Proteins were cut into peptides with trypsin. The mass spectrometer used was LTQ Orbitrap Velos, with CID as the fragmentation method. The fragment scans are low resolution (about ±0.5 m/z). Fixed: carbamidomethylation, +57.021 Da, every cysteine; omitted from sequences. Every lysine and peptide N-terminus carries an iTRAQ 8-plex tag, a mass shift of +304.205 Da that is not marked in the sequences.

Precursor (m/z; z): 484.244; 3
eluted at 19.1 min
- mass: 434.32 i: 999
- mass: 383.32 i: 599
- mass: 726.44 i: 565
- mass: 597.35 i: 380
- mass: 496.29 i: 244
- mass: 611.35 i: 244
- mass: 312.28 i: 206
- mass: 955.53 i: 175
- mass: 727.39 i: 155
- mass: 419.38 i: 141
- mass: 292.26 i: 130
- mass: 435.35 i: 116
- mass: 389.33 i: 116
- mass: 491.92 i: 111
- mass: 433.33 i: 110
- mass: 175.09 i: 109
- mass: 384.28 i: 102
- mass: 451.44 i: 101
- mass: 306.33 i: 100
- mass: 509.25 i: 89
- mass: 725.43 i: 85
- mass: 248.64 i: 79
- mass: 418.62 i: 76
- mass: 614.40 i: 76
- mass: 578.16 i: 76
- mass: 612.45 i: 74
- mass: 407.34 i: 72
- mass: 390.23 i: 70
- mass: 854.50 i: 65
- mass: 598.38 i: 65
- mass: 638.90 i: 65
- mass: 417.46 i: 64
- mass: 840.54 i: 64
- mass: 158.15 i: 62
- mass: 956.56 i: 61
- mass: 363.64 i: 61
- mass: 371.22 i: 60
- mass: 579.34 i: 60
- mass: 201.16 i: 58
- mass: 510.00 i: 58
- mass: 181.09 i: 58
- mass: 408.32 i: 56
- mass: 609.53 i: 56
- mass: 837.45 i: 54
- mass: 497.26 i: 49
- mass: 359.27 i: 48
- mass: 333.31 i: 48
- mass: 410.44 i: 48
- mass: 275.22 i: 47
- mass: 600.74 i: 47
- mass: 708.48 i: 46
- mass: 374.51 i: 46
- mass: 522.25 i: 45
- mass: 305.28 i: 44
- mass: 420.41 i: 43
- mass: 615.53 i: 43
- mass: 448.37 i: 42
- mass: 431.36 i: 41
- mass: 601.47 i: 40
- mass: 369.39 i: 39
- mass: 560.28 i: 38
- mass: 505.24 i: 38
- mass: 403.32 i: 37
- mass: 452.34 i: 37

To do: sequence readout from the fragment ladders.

Precursor m/z 484.244 at 3+ works out to 1449.710 Da neutral mass.

Start at 19.018 (water plus a proton) and follow the y series from the C-terminus:
y1 175.09: +156.07 = R
y2 312.28: +137.19 = H
y3 383.32: +71.04 = A
y4 496.29: +112.97 = L/I
y5 611.35: +115.06 = D
y6 726.44: +115.09 = D
y7 854.50: +128.06 = Q
Intact peptide (MH+) less the final y ion: 596.22 = perhaps E + Y, after taking off the terminal +304.21 (order unknown)

b fragments, read from the N-terminus, starting with one proton (1.007):
b1 434.32: +433.31 = E with the terminal +304.21
b2 597.35: +163.03 = Y
b3 725.43: +128.08 = Q
b4 840.54: +115.11 = D
b5 955.53: +114.99 = D

The matched peptide reads EYQDDLAHR and has a calculated mass of 1449.716 Da. These steps cannot tell L from I.

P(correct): 0.99
Peaks accounted for: y1 = 175.09, y2 = 312.28, y3 = 383.32, y4 = 496.29, y5 = 611.35, y5++ = 306.33, y6 = 726.44, y7 = 854.50, y8++ = 509.25, b1 = 434.32, b2 = 597.35, b3 = 725.43, b4 = 840.54, b5 = 955.53, b8++ = 638.90, y1-NH3 = 158.15, y7-NH3 = 837.45, y3 13C = 384.28, b1 13C = 435.35, y4 13C = 497.26, b2 13C = 598.38, y5 13C = 612.45, y6 13C = 727.39, b5 13C = 956.56